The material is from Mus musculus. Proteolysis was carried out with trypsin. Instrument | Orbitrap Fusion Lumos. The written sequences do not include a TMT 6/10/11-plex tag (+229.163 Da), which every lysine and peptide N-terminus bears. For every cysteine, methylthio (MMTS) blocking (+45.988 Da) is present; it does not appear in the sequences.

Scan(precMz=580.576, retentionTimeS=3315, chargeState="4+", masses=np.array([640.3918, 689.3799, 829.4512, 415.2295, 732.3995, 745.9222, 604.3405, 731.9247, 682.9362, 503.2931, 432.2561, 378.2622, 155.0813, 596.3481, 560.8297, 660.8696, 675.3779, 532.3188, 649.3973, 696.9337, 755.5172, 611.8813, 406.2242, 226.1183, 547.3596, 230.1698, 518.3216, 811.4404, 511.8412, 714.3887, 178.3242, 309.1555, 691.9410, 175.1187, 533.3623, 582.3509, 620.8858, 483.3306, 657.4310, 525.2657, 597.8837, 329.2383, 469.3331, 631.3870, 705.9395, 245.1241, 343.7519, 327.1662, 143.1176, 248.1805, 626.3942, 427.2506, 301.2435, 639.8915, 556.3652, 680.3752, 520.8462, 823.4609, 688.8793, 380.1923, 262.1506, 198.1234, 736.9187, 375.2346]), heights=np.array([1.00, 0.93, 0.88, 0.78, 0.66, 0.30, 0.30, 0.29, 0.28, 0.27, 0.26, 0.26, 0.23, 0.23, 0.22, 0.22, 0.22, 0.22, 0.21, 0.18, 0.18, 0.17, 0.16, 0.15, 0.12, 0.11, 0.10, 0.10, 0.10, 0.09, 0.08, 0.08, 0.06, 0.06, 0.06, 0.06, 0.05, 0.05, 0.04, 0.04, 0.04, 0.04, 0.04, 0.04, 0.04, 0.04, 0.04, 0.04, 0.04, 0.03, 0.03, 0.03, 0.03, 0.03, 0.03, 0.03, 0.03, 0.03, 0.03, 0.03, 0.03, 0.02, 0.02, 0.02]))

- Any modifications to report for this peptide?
  Yep: phosphorylation on S3.

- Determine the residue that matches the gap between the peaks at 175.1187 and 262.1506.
  Observed difference: 87.0319. Matching residue: serine (S). Residue mass: 87.0320.

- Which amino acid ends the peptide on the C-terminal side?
  R = arginine.

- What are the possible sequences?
  VKS[Phospho]PLGAEGIPGATAGLSR
Confidence: 99%

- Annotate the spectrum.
  - 640.3918: b9-98^2
- 689.3799: b9^2
- 829.4512: y9
- 415.2295: y9^2
- 732.3995: y8
- 745.9222: b10^2
- 604.3405: y6
- 503.2931: y5
- 432.2561: y4
- 378.2622: b3-98^2
- 155.0813: internal PG
- 596.3481: b7^2
- 560.8297: b6^2
- 660.8696: b8^2
- 675.3779: y7
- 532.3188: b5^2
- 696.9337: b10-98^2
- 755.5172: b3-98
- 611.8813: b8-98^2
- 406.2242: y9-18^2
- 226.1183: internal PGA
- 547.3596: b7-98^2
- 230.1698: intact tag
- 811.4404: y9-18
- 511.8412: b6-98^2
- 714.3887: y8-18
- 175.1187: y1
- 483.3306: b5-98^2
- 525.2657: internal KS[Phospho]
- 329.2383: b1
- 245.1241: y2-17
- 343.7519: b2^2
- 327.1662: internal PGAT
- 427.2506: b3^2
- 301.2435: a1
- 680.3752: b9-18^2
- 262.1506: y2
- 736.9187: b10-18^2
- 375.2346: y3